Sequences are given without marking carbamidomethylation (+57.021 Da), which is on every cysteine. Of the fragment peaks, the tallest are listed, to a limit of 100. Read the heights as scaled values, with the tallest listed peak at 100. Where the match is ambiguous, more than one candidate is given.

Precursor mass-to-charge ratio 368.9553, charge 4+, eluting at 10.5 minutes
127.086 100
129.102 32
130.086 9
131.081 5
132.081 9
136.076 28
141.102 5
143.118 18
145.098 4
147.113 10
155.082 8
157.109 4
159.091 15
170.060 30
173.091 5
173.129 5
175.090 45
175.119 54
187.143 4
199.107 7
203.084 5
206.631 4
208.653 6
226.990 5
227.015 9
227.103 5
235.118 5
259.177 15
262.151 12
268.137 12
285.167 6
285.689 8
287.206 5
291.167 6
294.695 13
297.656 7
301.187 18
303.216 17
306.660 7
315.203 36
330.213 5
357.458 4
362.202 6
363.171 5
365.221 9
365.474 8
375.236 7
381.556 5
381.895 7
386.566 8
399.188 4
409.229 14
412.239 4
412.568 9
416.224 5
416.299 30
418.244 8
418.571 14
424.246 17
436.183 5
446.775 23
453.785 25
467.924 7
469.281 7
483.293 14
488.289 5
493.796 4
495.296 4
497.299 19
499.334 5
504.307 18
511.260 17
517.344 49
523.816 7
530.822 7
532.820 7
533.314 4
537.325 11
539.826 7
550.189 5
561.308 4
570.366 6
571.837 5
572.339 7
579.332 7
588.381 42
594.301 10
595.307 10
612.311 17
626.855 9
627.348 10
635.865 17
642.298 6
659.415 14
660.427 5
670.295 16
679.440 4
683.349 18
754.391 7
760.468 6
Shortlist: {"AMQRPETAATLKR": "very high"}
Theoretical neutral mass: 1471.7929 Da
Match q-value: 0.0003
Interpreted peaks: y1 at 175.119, y4 at 517.344, a2 at 175.090, y5 at 588.381, y3 at 416.299, y2 at 303.216, y11^2+ at 635.865, y11^3+ at 424.246, internal-QRPE at 511.260, y4^2+ at 259.177, y6 at 659.415, y5^2+ at 294.695, y11-NH3^2+ at 627.348, y11-H2O^2+ at 626.855, y5-H2O^2+ at 285.689, y12^3+ at 467.924, y7 at 760.468, y5-H2O at 570.366, y3^2+ at 208.653, y6^2+ at 330.213, y10^3+ at 381.556, y4-H2O at 499.334, b4-H2O^2+ at 235.118, y10^2+ at 571.837, b2 at 203.084, b7-NH3^2+ at 399.188, y1-H2O at 157.109

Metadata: The sample was sourced from Homo sapiens. Proteolysis: trypsin. The peptide ions were fragmented by HCD; the mass spectrometer was Orbitrap Exploris 480.